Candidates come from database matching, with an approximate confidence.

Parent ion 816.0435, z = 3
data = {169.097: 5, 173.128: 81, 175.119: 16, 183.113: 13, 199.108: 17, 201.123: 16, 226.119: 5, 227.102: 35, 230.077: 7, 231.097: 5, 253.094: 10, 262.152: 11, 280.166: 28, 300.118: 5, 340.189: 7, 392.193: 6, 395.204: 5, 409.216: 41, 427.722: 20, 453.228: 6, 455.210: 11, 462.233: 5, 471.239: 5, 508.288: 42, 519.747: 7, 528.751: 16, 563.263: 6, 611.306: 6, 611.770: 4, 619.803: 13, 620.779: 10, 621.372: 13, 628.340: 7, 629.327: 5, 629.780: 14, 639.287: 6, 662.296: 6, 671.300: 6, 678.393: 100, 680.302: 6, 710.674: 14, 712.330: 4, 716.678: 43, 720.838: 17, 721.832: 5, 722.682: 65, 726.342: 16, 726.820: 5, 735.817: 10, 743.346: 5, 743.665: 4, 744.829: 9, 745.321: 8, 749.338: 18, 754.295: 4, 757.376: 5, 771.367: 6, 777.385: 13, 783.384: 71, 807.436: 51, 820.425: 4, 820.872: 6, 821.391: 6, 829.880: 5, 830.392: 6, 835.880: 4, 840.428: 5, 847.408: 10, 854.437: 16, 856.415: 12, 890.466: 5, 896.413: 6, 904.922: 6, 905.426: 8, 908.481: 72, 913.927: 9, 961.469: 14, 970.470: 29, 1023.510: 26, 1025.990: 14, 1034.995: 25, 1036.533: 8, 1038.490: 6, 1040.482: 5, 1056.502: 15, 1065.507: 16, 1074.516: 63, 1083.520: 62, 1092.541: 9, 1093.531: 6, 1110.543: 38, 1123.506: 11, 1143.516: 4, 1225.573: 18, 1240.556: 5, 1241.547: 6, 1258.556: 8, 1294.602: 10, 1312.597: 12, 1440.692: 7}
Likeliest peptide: S[Phospho]LPELDRDKSDSDTEGLVFSR
Posterior probability: 55%
Next best: SLPELDRDKS[Phospho]DSDTEGLVFSR [45%]
Labelled peaks (top candidate): [(175.119, "y1"), (183.113, "b2-H3PO4"), (199.108, "int. PE-CO"), (227.102, "int. PE"), (231.097, "int. TE"), (253.094, "a2"), (262.152, "y2"), (280.166, "b3-H3PO4"), (340.189, "int. LPE"), (392.193, "y3-NH3"), (409.216, "y3"), (455.210, "int. PELD"), (508.288, "y4"), (619.803, "b11-H3PO4++"), (621.372, "y5"), (678.393, "y6"), (722.682, "y19+++"), (726.342, "int. PELDRD"), (783.384, "parent-H3PO4+++"), (807.436, "y7"), (835.880, "b15-H3PO4++"), (847.408, "y15-H2O++"), (856.415, "y15++"), (890.466, "y8-H2O"), (904.922, "y16-H2O++"), (905.426, "y16-H2O++ isotope"), (908.481, "y8"), (913.927, "y16++"), (961.469, "y17-H2O++"), (970.470, "y17++"), (1023.510, "y9"), (1025.990, "y18-H2O++"), (1034.995, "y18++"), (1036.533, "b9-H3PO4"), (1074.516, "y19-H2O++"), (1083.520, "y19++"), (1092.541, "y10-H2O"), (1110.543, "y10"), (1225.573, "y11"), (1294.602, "y12-H2O"), (1312.597, "y12"), (1440.692, "y13")]

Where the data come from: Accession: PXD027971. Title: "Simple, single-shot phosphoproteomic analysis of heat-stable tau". Species in the dataset: Macaca mulatta and Rattus norvegicus. Experimental condition: material: dorsolateral prefrontal cortex; time: 25.3 years of age; age group: aged; extract: heat-stable fraction, TiO2 phosphopeptide enrichment. Peptides were produced with trypsin as the protease. Acquired on Q Exactive.